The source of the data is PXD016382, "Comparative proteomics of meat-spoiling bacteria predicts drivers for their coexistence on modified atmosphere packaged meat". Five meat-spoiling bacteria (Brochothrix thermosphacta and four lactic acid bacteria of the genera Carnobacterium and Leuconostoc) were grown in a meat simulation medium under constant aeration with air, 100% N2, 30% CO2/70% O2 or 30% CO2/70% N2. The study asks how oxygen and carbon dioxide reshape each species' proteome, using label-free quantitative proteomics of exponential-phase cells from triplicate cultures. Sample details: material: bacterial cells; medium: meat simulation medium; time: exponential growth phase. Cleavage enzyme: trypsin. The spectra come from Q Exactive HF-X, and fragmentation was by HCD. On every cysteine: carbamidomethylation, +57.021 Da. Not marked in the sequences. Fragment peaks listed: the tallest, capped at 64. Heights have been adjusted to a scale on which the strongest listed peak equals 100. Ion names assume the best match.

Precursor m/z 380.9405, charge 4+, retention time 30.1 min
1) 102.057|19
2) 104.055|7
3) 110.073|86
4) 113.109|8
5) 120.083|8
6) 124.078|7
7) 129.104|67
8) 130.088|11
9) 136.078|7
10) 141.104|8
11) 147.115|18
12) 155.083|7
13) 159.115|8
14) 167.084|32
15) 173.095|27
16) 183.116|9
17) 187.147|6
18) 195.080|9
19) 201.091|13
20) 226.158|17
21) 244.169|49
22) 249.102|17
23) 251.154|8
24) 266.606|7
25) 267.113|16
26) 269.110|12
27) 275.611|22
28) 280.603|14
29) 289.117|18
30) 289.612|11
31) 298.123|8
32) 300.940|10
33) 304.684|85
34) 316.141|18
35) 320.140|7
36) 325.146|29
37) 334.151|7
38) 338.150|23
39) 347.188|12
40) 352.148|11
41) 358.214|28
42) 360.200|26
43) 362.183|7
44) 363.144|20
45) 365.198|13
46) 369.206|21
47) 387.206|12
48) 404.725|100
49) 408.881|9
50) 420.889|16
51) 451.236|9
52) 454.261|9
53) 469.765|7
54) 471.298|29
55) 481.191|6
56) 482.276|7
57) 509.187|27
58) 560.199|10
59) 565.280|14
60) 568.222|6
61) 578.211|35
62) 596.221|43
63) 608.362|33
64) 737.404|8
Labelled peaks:
mz,ion
404.725,y7(2+)
110.073,imm H
304.684,y5(2+)
129.104,y1-H2O
244.169,y2
596.221,b5-H2O
608.362,y5
471.298,y4
358.214,y3
509.187,b4-H2O
173.095,AE-CO internal
360.200,y6-H2O(2+)
338.150,AEH internal
369.206,y6(2+)
102.057,a1
147.115,y1
226.158,y2-H2O
249.102,HE-H2O internal
267.113,HE internal
420.889,y11(3+)
365.198,HLN internal
201.091,AE internal
269.110,MH internal
130.088,y1-NH3
454.261,y8(2+)
451.236,AEHL internal
737.404,y6
251.154,HL internal
320.140,AEH-H2O internal
104.055,imm M
Best hit: EMHESVAEHLNPK
Certainty: 0.99
Could also be: -
Chemical formula: C64H101N19O22S | Calculated monoisotopic mass: 1519.7089 Da | Error: +15.7 ppm | Share of listed intensity explained: 67% | Bond coverage: 9 of 12 | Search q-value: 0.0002 | Protein match: UDP-N-acetylmuramoyl-tripeptide--D-alanyl-D-alanine ligase (murF, A0A7Z8G501) | Position in protein: 374-386 | Protein's organism: Carnobacterium divergens | Neutral mass: 1519.733 Da